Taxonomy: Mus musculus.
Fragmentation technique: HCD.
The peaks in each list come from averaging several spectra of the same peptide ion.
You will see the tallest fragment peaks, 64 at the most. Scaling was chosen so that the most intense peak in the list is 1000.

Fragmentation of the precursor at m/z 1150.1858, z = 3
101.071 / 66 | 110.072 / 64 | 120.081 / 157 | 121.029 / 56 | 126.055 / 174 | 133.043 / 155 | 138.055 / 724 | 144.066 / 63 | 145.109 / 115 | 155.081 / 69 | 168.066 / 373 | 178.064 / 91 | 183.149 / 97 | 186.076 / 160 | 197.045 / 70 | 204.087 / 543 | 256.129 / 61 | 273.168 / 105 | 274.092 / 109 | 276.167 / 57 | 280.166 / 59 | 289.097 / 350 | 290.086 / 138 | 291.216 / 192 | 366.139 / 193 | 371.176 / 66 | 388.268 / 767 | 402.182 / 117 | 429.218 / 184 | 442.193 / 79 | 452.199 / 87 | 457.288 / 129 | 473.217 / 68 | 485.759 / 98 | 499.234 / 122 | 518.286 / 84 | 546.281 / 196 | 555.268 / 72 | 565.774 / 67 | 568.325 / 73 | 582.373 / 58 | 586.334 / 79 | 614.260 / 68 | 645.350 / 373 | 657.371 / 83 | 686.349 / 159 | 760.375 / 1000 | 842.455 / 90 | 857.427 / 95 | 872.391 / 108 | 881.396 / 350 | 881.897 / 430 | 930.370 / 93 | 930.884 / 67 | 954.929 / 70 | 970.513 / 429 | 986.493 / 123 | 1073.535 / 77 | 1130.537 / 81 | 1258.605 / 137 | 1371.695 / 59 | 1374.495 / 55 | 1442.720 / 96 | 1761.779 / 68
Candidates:
1. (itraq4)-QSWVDPIC(cam)QLAFPGTGEC(cam)SSGSGQAES(ph)PK(itraq4) (confident)
Elemental formula: C138[13C]6H223N38[15N]2O52PS2 | Cleavages seen: 13 of 28 | Protein match: Docking protein 3 (Dok3, Q9QZK7) | Position in protein: 112-140 | Residues whose order the peaks leave open: S2-W3, F12-E26
Marked peaks: 291.216 (y1 +K(itraq4)), 388.268 (y2 +P), 555.268 (y3 +S(ph)), 273.168 (b1 +(itraq4)-Q), 546.281 (b3 +SW), 645.350 (b4 +V), 760.375 (b5 +D), 857.427 (b6 +P), 970.513 (b7 +I), 1130.537 (b8 +C(cam)), 1258.605 (b9 +Q), 1371.695 (b10 +L), 1442.720 (b11 +A), 457.288 (y3-H3PO4), 586.334 (y4-H3PO4), 657.371 (y5-H3PO4), 842.455 (y7-H3PO4), 986.493 (y9-H3PO4), 1073.535 (y10-H3PO4), 1761.779 (y17-H3PO4), 881.396 (y17-H3PO4++), 954.929 (y18-H3PO4++), 518.286 (a3), 155.081 (int(PG)), 256.129 (int(PGT)), 289.097 (int(C(cam)Q)), 290.086 (int(EC(cam))), 371.176 (int(PIC(cam))), 402.182 (int(IC(cam)Q)), 442.193 (int(PGTGE)), 473.217 (int(C(cam)QLA)), 499.234 (int(PIC(cam)Q)), 101.071 (immonium Q), 120.081 (immonium F), 133.043 (immonium C(cam)), 145.109 (cleaved tag), 881.897 (y17-H3PO4++ M+1)